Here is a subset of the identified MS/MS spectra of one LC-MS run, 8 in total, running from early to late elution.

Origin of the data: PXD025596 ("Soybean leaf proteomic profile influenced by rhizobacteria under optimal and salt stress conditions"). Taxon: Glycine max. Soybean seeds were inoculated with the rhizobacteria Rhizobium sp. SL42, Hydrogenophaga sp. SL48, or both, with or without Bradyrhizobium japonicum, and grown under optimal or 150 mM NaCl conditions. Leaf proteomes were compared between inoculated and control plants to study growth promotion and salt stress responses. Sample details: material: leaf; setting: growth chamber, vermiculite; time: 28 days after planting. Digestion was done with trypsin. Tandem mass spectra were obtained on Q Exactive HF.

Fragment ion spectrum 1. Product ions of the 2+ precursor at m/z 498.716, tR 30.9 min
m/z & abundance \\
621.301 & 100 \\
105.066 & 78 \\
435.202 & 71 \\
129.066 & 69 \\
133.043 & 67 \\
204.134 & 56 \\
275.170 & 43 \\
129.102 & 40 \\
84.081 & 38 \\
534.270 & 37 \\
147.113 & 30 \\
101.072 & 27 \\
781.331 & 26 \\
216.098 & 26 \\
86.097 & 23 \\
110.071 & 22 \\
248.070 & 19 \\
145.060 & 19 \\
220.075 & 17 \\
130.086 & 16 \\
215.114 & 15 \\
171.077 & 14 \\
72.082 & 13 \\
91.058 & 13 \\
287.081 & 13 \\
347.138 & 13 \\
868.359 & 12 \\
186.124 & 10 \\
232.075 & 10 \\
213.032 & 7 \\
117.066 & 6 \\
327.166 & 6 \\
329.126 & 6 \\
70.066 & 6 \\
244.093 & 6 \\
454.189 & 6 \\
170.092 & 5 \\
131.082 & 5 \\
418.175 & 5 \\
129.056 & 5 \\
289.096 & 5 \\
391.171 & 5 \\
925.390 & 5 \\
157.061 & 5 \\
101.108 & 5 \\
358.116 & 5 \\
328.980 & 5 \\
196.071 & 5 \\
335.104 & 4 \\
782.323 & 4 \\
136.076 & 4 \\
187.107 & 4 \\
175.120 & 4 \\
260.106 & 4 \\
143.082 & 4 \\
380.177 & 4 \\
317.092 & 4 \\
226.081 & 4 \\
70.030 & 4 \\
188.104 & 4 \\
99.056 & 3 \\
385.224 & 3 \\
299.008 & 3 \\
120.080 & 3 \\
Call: AGSC[Carbamidomethyl]SVC[Carbamidomethyl]AGK
Chance of being right: 99%
Monoisotopic mass: 995.4165 Da | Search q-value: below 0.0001 | Residues the ladder does not order: none
Fragment ions: 72.082 -> V immonium, 84.081 -> K-NH3 immonium, 101.072 -> a2, 101.108 -> K immonium, 117.066 -> internal-GS-CO, 129.066 -> b2, 129.102 -> y1-H2O, 130.086 -> y1-NH3, 133.043 -> C(cam) immonium, 145.060 -> internal-GS, 147.113 -> y1, 186.124 -> y2-H2O, 187.107 -> y2-NH3, 188.104 -> a3, 204.134 -> y2, 216.098 -> b3, 220.075 -> internal-SC[Carbamidomethyl]-CO, 232.075 -> internal-C[Carbamidomethyl]A, 248.070 -> internal-SC[Carbamidomethyl], 260.106 -> internal-VC[Carbamidomethyl], 275.170 -> y3, 289.096 -> internal-C[Carbamidomethyl]AG, 317.092 -> internal-SC[Carbamidomethyl]S-H2O, 329.126 -> internal-C[Carbamidomethyl]SV-H2O, 335.104 -> internal-SC[Carbamidomethyl]S, 347.138 -> internal-C[Carbamidomethyl]SV, 358.116 -> b4-H2O, 391.171 -> y7++, 418.175 -> y4-NH3, 435.202 -> y4, 454.189 -> y9-H2O++, 534.270 -> y5, 621.301 -> y6, 781.331 -> y7, 868.359 -> y8, 925.390 -> y9

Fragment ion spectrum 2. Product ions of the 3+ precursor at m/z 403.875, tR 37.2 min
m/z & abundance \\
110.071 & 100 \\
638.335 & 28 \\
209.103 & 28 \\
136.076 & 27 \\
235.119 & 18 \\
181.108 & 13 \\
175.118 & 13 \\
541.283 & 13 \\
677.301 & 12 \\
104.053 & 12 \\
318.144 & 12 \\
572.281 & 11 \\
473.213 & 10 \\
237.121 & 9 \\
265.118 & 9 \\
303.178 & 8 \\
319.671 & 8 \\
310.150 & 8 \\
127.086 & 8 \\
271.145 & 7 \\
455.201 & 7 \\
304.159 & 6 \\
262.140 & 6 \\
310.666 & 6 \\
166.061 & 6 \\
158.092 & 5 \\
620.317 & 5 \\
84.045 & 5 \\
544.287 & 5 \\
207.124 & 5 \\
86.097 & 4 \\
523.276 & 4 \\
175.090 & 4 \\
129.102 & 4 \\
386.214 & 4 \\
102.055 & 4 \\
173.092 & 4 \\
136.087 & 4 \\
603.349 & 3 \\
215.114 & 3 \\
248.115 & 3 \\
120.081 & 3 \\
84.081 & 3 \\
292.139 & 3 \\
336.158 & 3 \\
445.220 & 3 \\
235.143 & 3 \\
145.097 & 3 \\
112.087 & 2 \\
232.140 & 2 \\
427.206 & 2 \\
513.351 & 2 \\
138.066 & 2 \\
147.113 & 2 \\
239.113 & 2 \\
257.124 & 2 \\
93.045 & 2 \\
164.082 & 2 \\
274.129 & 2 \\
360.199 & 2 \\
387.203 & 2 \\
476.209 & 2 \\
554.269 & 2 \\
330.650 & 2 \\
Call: HATYVPHTAGR
Chance of being right: 99%
Monoisotopic mass: 1208.6051 Da | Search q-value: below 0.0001 | Residues the ladder does not order: H1-A2, H7-T8
Fragment ions: 110.071 -> H immonium, 112.087 -> R-NH3 immonium, 136.076 -> Y immonium, 145.097 -> internal-AT-CO, 158.092 -> y1-NH3, 173.092 -> internal-AT, 175.118 -> y1, 181.108 -> a2, 207.124 -> internal-PH-CO, 209.103 -> b2, 215.114 -> y2-NH3, 232.140 -> y2, 235.119 -> internal-PH, 237.121 -> internal-TY-CO, 239.113 -> internal-HT, 262.140 -> y5-H2O++, 265.118 -> internal-TY, 271.145 -> y5++, 292.139 -> b3-H2O, 303.178 -> y3, 310.150 -> b3, 310.666 -> y6-H2O++, 319.671 -> y6++, 360.199 -> y7-H2O++, 386.214 -> y4-H2O, 445.220 -> b8-H2O++, 455.201 -> b4-H2O, 473.213 -> b4, 523.276 -> y5-H2O, 541.283 -> y5, 544.287 -> a5, 554.269 -> b5-H2O, 572.281 -> b5, 638.335 -> y6

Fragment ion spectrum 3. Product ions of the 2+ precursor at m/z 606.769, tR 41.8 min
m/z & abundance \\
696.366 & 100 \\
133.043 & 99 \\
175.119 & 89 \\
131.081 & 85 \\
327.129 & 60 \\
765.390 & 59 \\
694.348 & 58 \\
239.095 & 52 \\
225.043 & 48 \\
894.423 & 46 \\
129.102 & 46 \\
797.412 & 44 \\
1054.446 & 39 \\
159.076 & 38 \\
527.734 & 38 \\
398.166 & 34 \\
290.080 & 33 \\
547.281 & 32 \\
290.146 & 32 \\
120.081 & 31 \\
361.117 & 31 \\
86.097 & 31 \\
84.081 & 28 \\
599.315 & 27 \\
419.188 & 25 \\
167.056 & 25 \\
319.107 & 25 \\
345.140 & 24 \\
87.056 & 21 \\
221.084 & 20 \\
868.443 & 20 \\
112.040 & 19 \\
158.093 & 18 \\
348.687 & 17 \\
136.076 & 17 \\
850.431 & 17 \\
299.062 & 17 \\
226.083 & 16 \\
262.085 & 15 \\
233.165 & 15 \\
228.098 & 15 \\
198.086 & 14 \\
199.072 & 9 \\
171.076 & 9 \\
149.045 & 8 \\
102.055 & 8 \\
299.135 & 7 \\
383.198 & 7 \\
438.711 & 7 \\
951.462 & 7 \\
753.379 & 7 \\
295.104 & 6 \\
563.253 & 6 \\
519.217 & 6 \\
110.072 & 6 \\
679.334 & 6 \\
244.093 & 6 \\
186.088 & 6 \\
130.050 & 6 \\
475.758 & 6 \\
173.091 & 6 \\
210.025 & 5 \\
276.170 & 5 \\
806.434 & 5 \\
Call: SAC[Carbamidomethyl]EAFKEDR
Chance of being right: 99%
Monoisotopic mass: 1211.5241 Da | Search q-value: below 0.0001 | Residues the ladder does not order: none
Fragment ions: 84.081 -> K-NH3 immonium, 102.055 -> E immonium, 120.081 -> F immonium, 131.081 -> a2, 133.043 -> C(cam) immonium, 158.093 -> y1-NH3, 159.076 -> b2, 175.119 -> y1, 290.146 -> y2, 319.107 -> b3, 361.117 -> internal-AC[Carbamidomethyl]E, 383.198 -> y6++, 419.188 -> y3, 438.711 -> y7-H2O++, 519.217 -> y8-NH3++, 527.734 -> y8++, 547.281 -> y4, 563.253 -> y9++, 694.348 -> y5, 765.390 -> y6, 894.423 -> y7

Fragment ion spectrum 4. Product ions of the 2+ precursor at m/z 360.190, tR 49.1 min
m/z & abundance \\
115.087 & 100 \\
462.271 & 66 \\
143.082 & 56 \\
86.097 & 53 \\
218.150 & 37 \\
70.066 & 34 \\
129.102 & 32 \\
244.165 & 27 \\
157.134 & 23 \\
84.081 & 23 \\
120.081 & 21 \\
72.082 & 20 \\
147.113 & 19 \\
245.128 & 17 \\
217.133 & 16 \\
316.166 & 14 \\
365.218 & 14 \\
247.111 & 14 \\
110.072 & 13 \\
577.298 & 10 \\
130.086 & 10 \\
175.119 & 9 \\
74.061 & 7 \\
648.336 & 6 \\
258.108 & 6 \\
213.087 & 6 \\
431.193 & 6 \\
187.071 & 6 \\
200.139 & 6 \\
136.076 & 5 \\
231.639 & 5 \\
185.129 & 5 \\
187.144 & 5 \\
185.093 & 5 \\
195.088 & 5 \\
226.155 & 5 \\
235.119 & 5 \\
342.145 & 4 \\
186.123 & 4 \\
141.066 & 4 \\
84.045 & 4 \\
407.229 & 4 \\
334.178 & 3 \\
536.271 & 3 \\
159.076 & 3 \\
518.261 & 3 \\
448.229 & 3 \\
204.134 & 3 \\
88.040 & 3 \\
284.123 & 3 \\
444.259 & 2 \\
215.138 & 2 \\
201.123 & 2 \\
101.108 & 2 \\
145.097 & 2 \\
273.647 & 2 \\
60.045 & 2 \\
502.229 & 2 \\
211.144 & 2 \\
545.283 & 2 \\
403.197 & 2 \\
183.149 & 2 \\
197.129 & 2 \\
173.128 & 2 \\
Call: AADPFAK
Chance of being right: 99%
Monoisotopic mass: 718.3650 Da | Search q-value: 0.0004 | Residues the ladder does not order: none
Fragment ions: 70.066 -> P immonium, 84.081 -> K-NH3 immonium, 88.040 -> D immonium, 101.108 -> K immonium, 115.087 -> a2, 120.081 -> F immonium, 129.102 -> y1-H2O, 130.086 -> y1-NH3, 143.082 -> b2, 147.113 -> y1, 159.076 -> internal-AD-CO, 185.093 -> internal-DP-CO, 187.071 -> internal-AD, 200.139 -> y2-H2O, 201.123 -> y2-NH3, 213.087 -> internal-DP, 217.133 -> internal-PF-CO, 218.150 -> y2, 231.639 -> y4++, 245.128 -> internal-PF, 258.108 -> b3, 284.123 -> internal-ADP, 316.166 -> internal-PFA, 365.218 -> y3, 431.193 -> internal-ADPF, 444.259 -> y4-H2O, 462.271 -> y4, 502.229 -> b5, 577.298 -> y5, 648.336 -> y6

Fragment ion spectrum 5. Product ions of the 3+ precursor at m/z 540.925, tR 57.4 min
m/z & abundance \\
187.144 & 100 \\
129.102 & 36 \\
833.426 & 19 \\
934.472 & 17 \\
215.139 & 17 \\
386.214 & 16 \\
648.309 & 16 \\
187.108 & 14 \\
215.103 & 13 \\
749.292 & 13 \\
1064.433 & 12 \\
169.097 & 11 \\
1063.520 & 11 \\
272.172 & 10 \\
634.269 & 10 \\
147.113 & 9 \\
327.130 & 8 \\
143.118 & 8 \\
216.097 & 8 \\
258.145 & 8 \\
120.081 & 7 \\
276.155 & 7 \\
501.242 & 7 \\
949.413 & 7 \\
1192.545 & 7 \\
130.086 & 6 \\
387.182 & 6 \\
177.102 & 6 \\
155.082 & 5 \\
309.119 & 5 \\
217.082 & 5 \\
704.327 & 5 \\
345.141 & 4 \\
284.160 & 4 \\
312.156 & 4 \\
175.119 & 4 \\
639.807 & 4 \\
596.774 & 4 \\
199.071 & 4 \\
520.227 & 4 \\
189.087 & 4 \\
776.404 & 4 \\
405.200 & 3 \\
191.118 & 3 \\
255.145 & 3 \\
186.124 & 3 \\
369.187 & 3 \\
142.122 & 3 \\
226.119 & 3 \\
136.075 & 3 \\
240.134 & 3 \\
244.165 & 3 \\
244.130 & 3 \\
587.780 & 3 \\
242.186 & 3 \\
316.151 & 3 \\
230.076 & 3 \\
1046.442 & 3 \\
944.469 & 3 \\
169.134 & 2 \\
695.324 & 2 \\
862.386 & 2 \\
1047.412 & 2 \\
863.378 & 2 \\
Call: VDTIKDSLDNDEEK
Chance of being right: 99%
Monoisotopic mass: 1619.7526 Da | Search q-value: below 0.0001 | Residues the ladder does not order: V1-D2
Fragment ions: 129.102 -> y1-H2O, 130.086 -> y1-NH3, 147.113 -> y1, 187.108 -> a2, 215.103 -> b2, 258.145 -> y2-H2O, 276.155 -> y2, 309.119 -> y5-NH3++, 316.151 -> b3, 387.182 -> y3-H2O, 405.200 -> y3, 520.227 -> y4, 596.774 -> y10++, 634.269 -> y5, 695.324 -> y12-NH3++, 749.292 -> y6, 862.386 -> y7, 949.413 -> y8, 1046.442 -> y9-H2O, 1047.412 -> y9-NH3, 1064.433 -> y9, 1192.545 -> y10
Likely co-fragmented peptide: TLESQETGKFDNPR (3+), giving 175.119 -> y1, 215.139 -> b2, 272.172 -> y2, 386.214 -> y3, 501.242 -> y4, 648.309 -> y5, 776.404 -> y6, 833.426 -> y7, 934.472 -> y8, 1063.520 -> y9

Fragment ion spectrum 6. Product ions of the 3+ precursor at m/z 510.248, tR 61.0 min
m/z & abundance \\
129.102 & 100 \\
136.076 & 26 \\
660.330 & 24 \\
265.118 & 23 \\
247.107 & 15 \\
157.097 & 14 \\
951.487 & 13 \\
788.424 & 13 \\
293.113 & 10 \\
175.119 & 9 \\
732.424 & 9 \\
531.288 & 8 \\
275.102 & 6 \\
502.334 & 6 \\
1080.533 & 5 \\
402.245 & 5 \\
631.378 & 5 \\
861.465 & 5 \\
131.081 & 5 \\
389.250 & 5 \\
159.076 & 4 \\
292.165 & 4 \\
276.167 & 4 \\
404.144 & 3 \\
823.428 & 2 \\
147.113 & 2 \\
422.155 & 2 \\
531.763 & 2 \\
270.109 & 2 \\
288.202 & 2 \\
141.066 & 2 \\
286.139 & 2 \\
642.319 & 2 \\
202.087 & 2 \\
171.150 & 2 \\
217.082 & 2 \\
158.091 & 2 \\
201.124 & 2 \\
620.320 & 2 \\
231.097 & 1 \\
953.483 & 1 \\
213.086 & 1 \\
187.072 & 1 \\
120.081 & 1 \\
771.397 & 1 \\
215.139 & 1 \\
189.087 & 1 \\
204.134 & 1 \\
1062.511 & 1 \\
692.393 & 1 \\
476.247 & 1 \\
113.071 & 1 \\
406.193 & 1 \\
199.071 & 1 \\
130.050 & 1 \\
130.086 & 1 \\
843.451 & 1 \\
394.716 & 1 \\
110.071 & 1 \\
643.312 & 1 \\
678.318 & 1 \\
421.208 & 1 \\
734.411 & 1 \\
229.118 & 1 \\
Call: GVEYEYKEENLR
Chance of being right: 99%
Monoisotopic mass: 1527.7205 Da | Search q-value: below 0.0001 | Residues the ladder does not order: G1-V2
Fragment ions: 129.102 -> a2, 136.076 -> Y immonium, 157.097 -> b2, 158.091 -> y1-NH3, 175.119 -> y1, 201.124 -> internal-VE-CO, 229.118 -> internal-VE, 265.118 -> internal-EY-CO, 275.102 -> internal-EY-H2O, 286.139 -> b3, 288.202 -> y2, 292.165 -> internal-YK, 293.113 -> internal-EY, 394.716 -> y6++, 402.245 -> y3, 404.144 -> internal-EYE-H2O, 421.208 -> internal-EYK, 422.155 -> internal-EYE, 476.247 -> y7++, 531.288 -> y4, 531.763 -> y8-H2O++, 642.319 -> y5-H2O, 660.330 -> y5, 771.397 -> y6-NH3, 788.424 -> y6, 951.487 -> y7, 1062.511 -> y8-H2O, 1080.533 -> y8
Likely co-fragmented peptide: ASETELLTR (2+), giving 159.076 -> b2, 276.167 -> y2, 389.250 -> y3, 502.334 -> y4, 631.378 -> y5, 732.424 -> y6, 861.465 -> y7

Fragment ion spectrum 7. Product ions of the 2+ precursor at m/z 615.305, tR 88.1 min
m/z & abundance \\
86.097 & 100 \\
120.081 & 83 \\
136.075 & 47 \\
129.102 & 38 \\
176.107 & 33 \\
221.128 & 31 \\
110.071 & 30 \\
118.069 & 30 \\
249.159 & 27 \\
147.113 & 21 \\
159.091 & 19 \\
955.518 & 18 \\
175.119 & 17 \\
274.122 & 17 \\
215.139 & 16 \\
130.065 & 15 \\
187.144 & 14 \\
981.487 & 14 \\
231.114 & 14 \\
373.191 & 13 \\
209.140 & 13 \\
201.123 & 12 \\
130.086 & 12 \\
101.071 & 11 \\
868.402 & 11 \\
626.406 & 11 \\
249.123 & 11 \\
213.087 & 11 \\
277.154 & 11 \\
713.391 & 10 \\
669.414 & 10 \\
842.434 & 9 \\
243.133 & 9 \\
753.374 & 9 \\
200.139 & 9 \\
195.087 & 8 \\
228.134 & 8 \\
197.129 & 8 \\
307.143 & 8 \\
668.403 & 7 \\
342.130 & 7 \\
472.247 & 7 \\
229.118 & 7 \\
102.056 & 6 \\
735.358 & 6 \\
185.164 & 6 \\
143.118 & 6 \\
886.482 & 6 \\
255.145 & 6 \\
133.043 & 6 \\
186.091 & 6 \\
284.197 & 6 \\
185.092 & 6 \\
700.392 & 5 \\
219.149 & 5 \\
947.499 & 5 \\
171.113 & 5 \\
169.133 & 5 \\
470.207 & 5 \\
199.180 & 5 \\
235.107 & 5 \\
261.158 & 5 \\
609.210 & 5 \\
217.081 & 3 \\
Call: FTLDESNYIK
Chance of being right: 90%
Monoisotopic mass: 1228.5976 Da | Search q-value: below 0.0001 | Residues the ladder does not order: F1-T2, E5-I9
Fragment ions: 86.097 -> L/I immonium, 102.056 -> E immonium, 120.081 -> F immonium, 129.102 -> y1-H2O, 130.086 -> y1-NH3, 136.075 -> Y immonium, 147.113 -> y1, 221.128 -> a2, 231.114 -> b2-H2O, 249.123 -> b2, 735.358 -> y6-H2O, 753.374 -> y6, 868.402 -> y7, 981.487 -> y8

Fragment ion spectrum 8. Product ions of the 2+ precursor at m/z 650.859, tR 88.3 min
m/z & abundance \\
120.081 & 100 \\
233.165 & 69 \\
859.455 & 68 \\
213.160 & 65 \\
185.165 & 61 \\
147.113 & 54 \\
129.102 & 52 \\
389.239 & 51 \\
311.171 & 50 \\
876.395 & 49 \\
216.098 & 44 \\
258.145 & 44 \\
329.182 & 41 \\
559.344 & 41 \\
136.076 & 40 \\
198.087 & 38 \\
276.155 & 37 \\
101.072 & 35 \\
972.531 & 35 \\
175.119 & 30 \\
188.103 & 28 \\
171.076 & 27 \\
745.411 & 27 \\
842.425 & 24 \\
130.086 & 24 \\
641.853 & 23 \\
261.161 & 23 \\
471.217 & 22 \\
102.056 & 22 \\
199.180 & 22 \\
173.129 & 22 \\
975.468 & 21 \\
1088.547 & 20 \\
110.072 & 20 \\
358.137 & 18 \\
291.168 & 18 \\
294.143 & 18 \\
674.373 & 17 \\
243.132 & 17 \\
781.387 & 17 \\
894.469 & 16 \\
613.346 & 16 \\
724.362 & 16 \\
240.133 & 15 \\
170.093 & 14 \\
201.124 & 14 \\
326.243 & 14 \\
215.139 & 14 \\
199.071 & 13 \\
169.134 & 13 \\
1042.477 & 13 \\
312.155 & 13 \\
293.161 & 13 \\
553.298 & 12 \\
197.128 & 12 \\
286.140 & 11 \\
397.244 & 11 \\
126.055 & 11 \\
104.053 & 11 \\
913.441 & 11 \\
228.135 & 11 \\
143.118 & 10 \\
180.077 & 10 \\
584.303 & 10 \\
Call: QSLINADGIIEK
Chance of being right: 99%
Monoisotopic mass: 1299.7034 Da | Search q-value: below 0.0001 | Residues the ladder does not order: Q1-S2, G8-I9
Fragment ions: 101.072 -> a1, 102.056 -> E immonium, 129.102 -> y1-H2O, 130.086 -> y1-NH3, 147.113 -> y1, 173.129 -> internal-SL-CO, 188.103 -> a2, 198.087 -> b2-H2O, 199.071 -> b2-NH3, 201.124 -> internal-SL, 215.139 -> internal-IE-CO, 216.098 -> b2, 228.135 -> internal-IN, 243.132 -> internal-IE, 258.145 -> y2-H2O, 276.155 -> y2, 286.140 -> internal-DGI, 311.171 -> b3-H2O, 312.155 -> b3-NH3, 329.182 -> b3, 358.137 -> internal-NADG, 389.239 -> y3, 559.344 -> y5, 641.853 -> p-H2O++, 674.373 -> y6, 724.362 -> b7-H2O, 745.411 -> y7, 781.387 -> b8-H2O, 842.425 -> y8-NH3, 859.455 -> y8, 894.469 -> b9-H2O, 972.531 -> y9